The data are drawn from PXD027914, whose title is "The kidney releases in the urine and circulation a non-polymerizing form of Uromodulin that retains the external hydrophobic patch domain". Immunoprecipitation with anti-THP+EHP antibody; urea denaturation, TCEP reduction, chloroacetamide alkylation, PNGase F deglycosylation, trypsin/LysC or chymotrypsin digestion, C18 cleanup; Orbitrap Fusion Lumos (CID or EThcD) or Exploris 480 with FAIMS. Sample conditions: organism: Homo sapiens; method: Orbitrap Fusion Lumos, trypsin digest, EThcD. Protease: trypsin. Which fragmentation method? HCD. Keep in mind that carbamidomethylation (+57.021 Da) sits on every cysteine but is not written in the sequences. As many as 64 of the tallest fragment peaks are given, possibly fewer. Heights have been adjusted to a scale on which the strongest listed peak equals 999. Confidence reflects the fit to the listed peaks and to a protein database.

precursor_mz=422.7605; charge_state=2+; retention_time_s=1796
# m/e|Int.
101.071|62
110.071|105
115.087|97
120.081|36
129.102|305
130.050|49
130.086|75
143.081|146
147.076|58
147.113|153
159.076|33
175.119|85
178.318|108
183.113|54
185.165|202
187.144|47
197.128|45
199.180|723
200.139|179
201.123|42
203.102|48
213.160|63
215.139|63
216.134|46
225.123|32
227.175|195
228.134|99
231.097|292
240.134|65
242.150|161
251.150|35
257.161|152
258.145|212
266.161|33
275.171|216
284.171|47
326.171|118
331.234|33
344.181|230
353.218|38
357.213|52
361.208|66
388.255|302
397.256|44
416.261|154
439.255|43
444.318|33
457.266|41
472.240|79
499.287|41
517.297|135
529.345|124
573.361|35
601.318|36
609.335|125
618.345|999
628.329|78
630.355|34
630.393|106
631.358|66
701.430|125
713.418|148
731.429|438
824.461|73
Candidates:
1. ILTELQK (probable, 90%)
Mods: none; Elemental formula: C38H69N9O12; Calculated mass: 843.5066 Da; Error: -0.1 ppm; Matched intensity: 66%
Annotated peaks:
mz,ion
147.11,y(1) +K
275.17,y(2) +Q
388.26,y(3) +L
517.30,y(4) +E
618.35,y(5) +T
731.43,y(6) +L
227.18,b(2) +IL
457.27,b(4) +TE
129.10,y(1)-H2O
130.09,y(1)-NH3
257.16,y(2)-H2O
258.15,y(2)-NH3
499.29,y(4)-H2O
601.32,y(5)-NH3
713.42,y(6)-H2O
357.21,y(6)-H2O^2
439.26,b(4)-H2O
199.18,a(2)
187.14,internal LT-CO
197.13,internal LT-H2O
203.10,internal TE-CO
215.14,internal LT
231.10,internal TE
242.15,internal LQ
326.17,internal LTE-H2O
344.18,internal LTE
472.24,internal TELQ
101.07,Q immonium